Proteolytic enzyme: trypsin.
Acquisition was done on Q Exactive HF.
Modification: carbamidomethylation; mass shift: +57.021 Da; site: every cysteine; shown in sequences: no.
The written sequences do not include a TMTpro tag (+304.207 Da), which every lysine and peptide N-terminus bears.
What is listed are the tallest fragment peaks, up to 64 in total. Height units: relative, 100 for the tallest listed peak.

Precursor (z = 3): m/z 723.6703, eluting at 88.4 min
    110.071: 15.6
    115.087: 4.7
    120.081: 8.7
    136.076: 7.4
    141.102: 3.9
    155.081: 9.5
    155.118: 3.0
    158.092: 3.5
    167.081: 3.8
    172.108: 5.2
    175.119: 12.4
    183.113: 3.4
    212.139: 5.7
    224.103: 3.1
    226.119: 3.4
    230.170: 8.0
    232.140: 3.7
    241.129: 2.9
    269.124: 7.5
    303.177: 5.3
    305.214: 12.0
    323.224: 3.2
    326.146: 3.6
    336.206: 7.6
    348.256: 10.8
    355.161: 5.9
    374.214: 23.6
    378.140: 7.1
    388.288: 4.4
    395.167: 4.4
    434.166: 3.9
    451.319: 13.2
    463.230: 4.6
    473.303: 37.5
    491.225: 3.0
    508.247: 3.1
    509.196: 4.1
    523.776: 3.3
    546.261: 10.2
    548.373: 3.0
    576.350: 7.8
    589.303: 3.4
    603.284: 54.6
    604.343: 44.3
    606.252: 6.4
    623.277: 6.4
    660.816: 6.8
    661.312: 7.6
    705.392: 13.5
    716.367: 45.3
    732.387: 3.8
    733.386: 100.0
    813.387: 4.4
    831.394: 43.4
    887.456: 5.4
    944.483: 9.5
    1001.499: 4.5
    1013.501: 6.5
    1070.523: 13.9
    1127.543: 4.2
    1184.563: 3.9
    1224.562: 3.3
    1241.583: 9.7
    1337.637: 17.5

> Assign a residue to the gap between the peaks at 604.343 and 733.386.
Spacing 129.043 -> glutamate (E), residue mass 129.043.

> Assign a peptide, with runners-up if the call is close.
* PAMEPGNGS[Phospho]LDLGGDAAGR 0.99

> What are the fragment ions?
y1 = 175.12, y2 = 232.14, y3 = 303.18, y4 = 374.21, y6 = 546.26, y7 = 603.28, y8 = 716.37, y9 = 831.39, y10 = 944.48, b2 = 473.30, b3 = 604.34, b4 = 733.39, b6 = 887.46, b7 = 1001.50, y1-NH3 = 158.09, y9-H2O = 813.39, y11-H3PO4 = 1013.50, y12-H3PO4 = 1070.52, y13-H3PO4 = 1184.56, y14-H3PO4 = 1241.58, b9-H3PO4 = 1127.54, a3 = 576.35, a4 = 705.39, int PG = 155.08, int PGN = 269.12, int PGNG = 326.15, int S[Phospho]LDL = 509.20, intact tag = 305.21

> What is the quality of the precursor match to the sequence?
Theory gives m/z 723.6704; the error is then -0.1 ppm.

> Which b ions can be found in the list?
b2, b3, b4, b6 and b7.

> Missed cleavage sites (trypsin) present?
None present.

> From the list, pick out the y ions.
y1, y2, y3, y4, y6, y7, y8, y9 and y10.